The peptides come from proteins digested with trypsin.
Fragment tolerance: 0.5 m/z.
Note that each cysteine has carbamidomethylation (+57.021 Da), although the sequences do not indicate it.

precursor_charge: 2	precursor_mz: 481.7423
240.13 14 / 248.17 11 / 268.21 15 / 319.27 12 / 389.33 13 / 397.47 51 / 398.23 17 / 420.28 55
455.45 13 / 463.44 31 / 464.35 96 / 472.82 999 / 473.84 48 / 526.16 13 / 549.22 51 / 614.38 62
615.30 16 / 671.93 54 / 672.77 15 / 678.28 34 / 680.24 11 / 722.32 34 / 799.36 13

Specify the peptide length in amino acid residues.
The peptide is 9 residues long.

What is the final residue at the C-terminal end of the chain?
Lysine, symbol K.

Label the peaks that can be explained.
248.17 → y2 +TK
420.28 → y4 +TA
549.22 → y5 +E
678.28 → y6 +E
472.82 → parent-18^2+

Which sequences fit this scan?
QGVEETATK, 99%

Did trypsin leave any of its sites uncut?
Missed cleavages: none.

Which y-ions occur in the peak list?
y2, y4, y5 and y6.